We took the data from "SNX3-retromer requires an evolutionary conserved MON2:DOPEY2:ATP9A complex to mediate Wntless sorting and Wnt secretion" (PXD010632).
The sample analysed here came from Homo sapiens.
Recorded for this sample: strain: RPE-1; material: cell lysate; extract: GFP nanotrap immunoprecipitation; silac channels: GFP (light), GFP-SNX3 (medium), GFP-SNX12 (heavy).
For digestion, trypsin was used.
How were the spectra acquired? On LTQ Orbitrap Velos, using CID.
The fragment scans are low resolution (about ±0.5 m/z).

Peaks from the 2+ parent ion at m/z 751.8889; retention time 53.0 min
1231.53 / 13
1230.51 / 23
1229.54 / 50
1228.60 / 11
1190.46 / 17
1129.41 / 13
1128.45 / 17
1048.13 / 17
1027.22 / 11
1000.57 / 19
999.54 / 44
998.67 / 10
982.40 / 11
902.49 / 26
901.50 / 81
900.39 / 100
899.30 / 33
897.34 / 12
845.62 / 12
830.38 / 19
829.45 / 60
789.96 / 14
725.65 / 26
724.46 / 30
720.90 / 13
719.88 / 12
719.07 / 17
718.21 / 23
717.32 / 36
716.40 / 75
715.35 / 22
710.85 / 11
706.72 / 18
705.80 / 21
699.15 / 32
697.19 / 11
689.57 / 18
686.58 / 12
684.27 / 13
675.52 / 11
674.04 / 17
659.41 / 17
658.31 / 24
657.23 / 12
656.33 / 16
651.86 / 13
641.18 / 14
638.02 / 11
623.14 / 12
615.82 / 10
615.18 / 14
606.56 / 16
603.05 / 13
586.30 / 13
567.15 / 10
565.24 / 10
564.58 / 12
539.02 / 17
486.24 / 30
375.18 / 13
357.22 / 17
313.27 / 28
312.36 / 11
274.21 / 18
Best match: C(cam)LTEVALC(cam)QDK(+4)R(+6) [almost certain]
Molecular formula: C54[13C]6H101[2H]4N19O21S2
Calculated mass: 1501.7626 Da
Explained intensity: 43%
Cleavages seen: 7 of 11
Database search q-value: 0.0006
Source protein: Serine-protein kinase ATM (ATM, Q13315)
Species: Homo sapiens
Observed mass: 1501.763 Da
Residues the ladder does not order: C1-L2, C8-D10, K11-R12
Ions assigned: 313.27 = y2, 716.40 = y5, 829.45 = y6, 900.39 = y7, 999.54 = y8, 1128.45 = y9, 1229.54 = y10, 274.21 = b2, 375.18 = b3, 1190.46 = b10, 357.22 = b3-H2O, 486.24 = b4-H2O, 656.33 = b6-H2O, 717.32 = y5 isotope, 830.38 = y6 isotope, 1000.57 = y8 isotope, 1129.41 = y9 isotope, 1230.51 = y10 isotope